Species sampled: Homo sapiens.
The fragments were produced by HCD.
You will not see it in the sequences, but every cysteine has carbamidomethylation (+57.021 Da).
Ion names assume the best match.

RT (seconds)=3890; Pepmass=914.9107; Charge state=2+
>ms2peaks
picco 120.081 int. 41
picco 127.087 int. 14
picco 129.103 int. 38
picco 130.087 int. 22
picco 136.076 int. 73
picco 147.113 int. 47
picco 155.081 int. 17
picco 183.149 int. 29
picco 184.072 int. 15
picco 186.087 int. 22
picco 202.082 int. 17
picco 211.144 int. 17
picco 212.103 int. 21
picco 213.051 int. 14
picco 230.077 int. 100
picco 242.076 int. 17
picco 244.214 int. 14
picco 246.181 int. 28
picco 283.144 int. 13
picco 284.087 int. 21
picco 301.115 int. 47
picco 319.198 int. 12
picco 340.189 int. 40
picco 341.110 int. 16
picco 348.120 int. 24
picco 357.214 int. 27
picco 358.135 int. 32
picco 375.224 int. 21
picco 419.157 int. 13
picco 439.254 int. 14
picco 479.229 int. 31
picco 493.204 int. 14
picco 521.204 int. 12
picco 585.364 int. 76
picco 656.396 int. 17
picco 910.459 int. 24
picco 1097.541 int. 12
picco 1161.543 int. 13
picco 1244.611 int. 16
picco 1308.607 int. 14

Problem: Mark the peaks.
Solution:
230.077,b2
585.364,y5
136.076,Y immonium
147.113,y1
301.115,b3
120.081,F immonium
340.189,internal-PIE
129.103,y1-H2O
358.135,b4
183.149,internal-PI-CO
246.181,y2
357.214,y3-H2O
348.120,internal-EM(ox)A
130.087,y1-NH3
284.087,b3-NH3
375.224,y3
211.144,internal-PI
656.396,y6
202.082,a2
341.110,b4-NH3
1244.611,y11-CH4SO
439.254,internal-PIEV
213.051,b2-NH3
1308.607,y11
493.204,a5
1161.543,y10
521.204,b5
1097.541,y10-CH4SO

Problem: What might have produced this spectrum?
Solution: NDAGYFNDEM(ox)APIEVK, firm